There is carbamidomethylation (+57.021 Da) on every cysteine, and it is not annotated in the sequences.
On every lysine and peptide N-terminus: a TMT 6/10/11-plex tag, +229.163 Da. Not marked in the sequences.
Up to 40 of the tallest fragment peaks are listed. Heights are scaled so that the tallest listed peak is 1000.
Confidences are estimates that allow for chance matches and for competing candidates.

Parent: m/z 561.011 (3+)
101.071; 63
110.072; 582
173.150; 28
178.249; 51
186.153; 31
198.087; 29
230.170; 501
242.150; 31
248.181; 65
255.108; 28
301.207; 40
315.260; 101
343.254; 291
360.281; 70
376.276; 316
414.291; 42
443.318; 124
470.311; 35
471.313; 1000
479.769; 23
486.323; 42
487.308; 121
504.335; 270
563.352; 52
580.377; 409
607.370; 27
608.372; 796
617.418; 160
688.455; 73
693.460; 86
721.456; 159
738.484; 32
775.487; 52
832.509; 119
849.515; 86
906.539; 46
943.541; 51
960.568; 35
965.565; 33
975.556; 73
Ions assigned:
- 376.276: y1 +K
- 504.335: y2 +Q
- 617.418: y3 +L
- 688.455: y4 +A
- 775.487: y5 +S
- 832.509: y6 +G
- 960.568: y7 +Q
- 343.254: b1 +L
- 471.313: b2 +Q
- 608.372: b3 +H
- 721.456: b4 +L
- 849.515: b5 +Q
- 906.539: b6 +G
- 486.323: y2-H2O
- 487.308: y2-NH3
- 943.541: y7-NH3
- 975.556: b7-H2O
- 315.260: a1
- 443.318: a2
- 580.377: a3
- 693.460: a4
- 242.150: int LQ
- 101.071: immonium Q
- 110.072: immonium H
- 230.170: cleaved tag
Suggested sequence: LQHLQGSALQK
How sure: confident, 99%
Other contenders: none
Backbone bonds with an ion: 10 of 10
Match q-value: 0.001
From protein: Coiled-coil domain-containing protein 22 (CCDC22, O60826)
Taxon: Homo sapiens
Stretches of unproven order: none

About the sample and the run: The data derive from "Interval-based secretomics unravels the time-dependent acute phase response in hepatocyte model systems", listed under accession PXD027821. The sample derives from Homo sapiens. Secretomes dried, processed by SP3, digested with trypsin/LysC, TMT-labelled, pooled, high-pH reversed-phase fractionated into 8 fractions; nanoLC C18 50 cm, DDA on Q Exactive Plus or Orbitrap Fusion Lumos. Experimental condition: material: secretome (cell culture supernatant). The digesting enzyme was trypsin.